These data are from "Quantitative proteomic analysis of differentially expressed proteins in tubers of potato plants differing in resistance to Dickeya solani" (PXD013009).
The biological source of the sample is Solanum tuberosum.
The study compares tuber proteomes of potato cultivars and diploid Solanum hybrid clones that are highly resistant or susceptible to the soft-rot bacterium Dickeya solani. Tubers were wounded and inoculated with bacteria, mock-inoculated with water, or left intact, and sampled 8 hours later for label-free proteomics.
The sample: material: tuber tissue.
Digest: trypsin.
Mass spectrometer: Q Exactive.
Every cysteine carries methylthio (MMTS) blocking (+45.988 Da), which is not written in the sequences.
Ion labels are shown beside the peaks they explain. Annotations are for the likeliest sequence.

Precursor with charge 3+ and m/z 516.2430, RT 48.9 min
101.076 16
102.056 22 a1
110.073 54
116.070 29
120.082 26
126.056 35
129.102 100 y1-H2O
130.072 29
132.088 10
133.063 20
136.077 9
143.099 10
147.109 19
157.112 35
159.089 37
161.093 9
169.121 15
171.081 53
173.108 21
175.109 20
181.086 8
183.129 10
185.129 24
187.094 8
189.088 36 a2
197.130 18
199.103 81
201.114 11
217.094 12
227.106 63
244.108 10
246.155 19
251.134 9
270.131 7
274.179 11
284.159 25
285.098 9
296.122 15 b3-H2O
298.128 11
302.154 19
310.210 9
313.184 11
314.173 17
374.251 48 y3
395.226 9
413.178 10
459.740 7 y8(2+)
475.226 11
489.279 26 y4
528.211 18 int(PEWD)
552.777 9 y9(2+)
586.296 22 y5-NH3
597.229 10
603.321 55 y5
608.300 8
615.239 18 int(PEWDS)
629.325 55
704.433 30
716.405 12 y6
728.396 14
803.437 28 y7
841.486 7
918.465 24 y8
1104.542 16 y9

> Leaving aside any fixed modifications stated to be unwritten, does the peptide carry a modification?
No modifications to list.

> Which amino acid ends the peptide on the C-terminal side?
Residue: lysine (K).

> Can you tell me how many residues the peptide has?
The peptide is 13 residues long.

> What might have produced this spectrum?
ESPEWDSLNDARK
Est. probability: 99%
Other contenders: none

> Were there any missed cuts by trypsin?
Missed cleavage count: 1; located after R12.

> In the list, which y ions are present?
y3, y4, y5, y6, y7, y8 and y9.

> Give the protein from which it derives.
oligopeptidase A (LOC102591157, M1D0I5), residues 231 to 243; it is shared, with other genes numbering 1.

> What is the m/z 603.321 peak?
The ion observed at m/z 603.321 is y5. It represents the last 5 residues (NDARK), charge 1+.